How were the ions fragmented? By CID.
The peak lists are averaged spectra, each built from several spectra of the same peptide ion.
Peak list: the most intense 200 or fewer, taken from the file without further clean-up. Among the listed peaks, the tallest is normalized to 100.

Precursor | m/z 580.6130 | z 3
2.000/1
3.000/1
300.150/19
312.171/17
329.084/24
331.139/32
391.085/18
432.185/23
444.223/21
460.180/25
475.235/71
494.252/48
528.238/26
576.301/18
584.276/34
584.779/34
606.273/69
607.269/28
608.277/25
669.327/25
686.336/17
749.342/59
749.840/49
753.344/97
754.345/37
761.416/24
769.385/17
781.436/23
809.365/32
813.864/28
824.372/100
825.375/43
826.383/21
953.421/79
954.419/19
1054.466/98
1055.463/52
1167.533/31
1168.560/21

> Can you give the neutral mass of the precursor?
(m/z − 1.00728) × 3 = 1738.817 Da.

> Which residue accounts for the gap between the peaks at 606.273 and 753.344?
The gap amounts to 147.071; the matching residue is phenylalanine (F) at residue mass 147.068.

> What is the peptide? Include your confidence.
{"IEC[Carbamidomethyl]GLLTEAFMYHR": "near certain"}

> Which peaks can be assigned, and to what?
824.372 (y6); 1054.466 (y8); 753.344 (y5); 953.421 (y7); 475.235 (y3); 606.273 (y4); 749.342 (y12^2); 1055.463 (y8 isotope); 749.840 (y12^2 isotope); 825.375 (y6 isotope); 754.345 (y5 isotope); 584.779 (y9^2 isotope); 584.276 (y9^2); 331.139 (int. C[Carbamidomethyl]GL); 1167.533 (y9); 607.269 (y4 isotope); 813.864 (y13^2); 460.180 (b4); 669.327 (y11^2); 432.185 (a4); 826.383 (y6 2nd isotope); 444.223 (int. C[Carbamidomethyl]GLL); 954.419 (y7 isotope); 769.385 (b7-H2O); 686.336 (b6); 312.171 (y2)